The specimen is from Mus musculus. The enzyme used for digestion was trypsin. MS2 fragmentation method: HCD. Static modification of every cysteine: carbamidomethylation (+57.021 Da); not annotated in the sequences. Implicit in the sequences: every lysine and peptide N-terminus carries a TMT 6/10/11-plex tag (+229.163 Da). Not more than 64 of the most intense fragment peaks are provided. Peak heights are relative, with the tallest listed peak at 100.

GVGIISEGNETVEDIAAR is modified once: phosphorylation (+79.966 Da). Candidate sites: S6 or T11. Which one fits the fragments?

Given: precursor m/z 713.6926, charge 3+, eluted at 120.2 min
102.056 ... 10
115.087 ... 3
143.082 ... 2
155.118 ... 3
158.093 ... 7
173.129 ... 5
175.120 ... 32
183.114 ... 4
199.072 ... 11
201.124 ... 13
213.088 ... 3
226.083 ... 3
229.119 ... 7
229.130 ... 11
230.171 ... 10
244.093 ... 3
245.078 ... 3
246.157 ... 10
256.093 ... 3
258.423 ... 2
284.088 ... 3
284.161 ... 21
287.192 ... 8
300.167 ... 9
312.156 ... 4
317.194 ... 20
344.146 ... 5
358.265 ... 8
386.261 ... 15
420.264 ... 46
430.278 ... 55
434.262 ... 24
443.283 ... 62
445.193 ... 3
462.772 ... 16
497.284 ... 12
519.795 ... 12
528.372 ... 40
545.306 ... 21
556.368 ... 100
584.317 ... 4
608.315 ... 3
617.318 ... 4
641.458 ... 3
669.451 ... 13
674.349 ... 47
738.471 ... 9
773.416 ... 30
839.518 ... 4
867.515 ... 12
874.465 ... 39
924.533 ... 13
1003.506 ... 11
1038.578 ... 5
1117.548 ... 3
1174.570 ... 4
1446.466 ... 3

S6, not T11, is consistent with y8 at 874.465, y9 at 1003.506 and y11 at 1174.570. The modified residue is S6: GVGIIS[+79.9663]EGNETVEDIAAR.

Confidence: near certain, 99%
Marked peaks: 556.368 is b4; 443.283 is b3; 430.278 is y4; 674.349 is y6; 528.372 is a4; 874.465 is y8; 175.120 is y1; 773.416 is y7; 545.306 is y5; 317.194 is y3; 386.261 is b2; 924.533 is b8-H3PO4; 669.451 is b5; 201.124 is int(TV); 867.515 is b7-H3PO4; 229.130 is y2-NH3; 1003.506 is y9; 230.171 is tag ion; 102.056 is Imm-E; 246.157 is y2; 738.471 is b6-H3PO4; 300.167 is y3-NH3; 287.192 is b1; 358.265 is a2; 229.119 is int(VE); 158.093 is y1-NH3; 1038.578 is b9-H3PO4; 344.146 is int(VED); 173.129 is int(TV-CO); 183.114 is int(TV-H2O); 1174.570 is y11; 1117.548 is y10; 245.078 is int(ED); 641.458 is a5; 244.093 is int(NE); 115.087 is int(AA-CO); 445.193 is int(TVED); 226.083 is int(NE-H2O); 143.082 is int(AA)